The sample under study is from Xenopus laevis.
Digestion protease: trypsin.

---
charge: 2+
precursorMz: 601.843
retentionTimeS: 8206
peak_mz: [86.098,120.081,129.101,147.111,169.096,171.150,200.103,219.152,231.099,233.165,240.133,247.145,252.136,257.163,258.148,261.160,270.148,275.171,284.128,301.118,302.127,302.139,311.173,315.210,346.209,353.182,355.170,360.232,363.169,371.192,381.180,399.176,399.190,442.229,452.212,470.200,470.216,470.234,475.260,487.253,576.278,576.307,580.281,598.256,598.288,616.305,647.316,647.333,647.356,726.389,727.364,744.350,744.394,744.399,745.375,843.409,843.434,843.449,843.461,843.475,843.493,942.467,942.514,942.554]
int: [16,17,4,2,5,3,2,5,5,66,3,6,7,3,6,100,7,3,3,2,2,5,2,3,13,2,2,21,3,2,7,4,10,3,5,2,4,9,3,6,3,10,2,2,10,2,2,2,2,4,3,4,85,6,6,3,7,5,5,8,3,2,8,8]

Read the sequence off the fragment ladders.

The 2+ precursor ion, m/z 601.843, has neutral mass 1201.671 Da.

y ladder, read from the C-terminal end, beginning with water plus a proton (19.018):
y1 147.111: +128.093 = K
y2 275.171: +128.060 = Q
y3 346.209: +71.038 = A
y4 475.260: +129.051 = E
y5 576.307: +101.047 = T
y6 647.333: +71.026 = A
y7 744.394: +97.061 = P
y8 843.461: +99.067 = V
y9 942.514: +99.053 = V
From the final y ion to the whole peptide (MH+): 260.16 = a gap that fits F + L/I (order open)

b ions, from the N-terminus, starting at a proton (1.007):
b2 261.160: +260.153 = a gap that fits F + L/I (order open)
b3 360.232: +99.072 = V

The steps fix <gap 260.153>VVPATEAQK, where a mass stands for residues that they leave open.

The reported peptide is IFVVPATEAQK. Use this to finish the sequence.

- IF: calculated 260.152, observed 260.153
The whole peptide comes to 1201.671 Da, against 1201.671 measured.

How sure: confident
Peaks accounted for: 86.098 [immonium L/I] | 120.081 [immonium F] | 129.101 [y1-H2O+] | 147.111 [y1+] | 169.096 [int(PA)] | 200.103 [int(AQ)] | 219.152 [int(FV-CO)] | 231.099 [int(TE)] | 233.165 [a2+] | 247.145 [int(FV)] | 252.136 [int(PAT-H2O)] | 257.163 [y2-H2O+] | 258.148 [y2-NH3+] | 261.160 [b2+] | 270.148 [int(PAT)] | 275.171 [y2+] | 284.128 [int(ATE-H2O)] | 302.139 [int(ATE)] | 346.209 [y3+] | 360.232 [b3+] | 399.190 [int(PATE)] | 475.260 [y4+] | 576.307 [y5+] | 598.288 [int(PATEAQ)] | 647.333 [y6+] | 726.389 [y7-H2O+] | 727.364 [y7-NH3+] | 744.394 [y7+] | 843.461 [y8+] | 942.514 [y9+]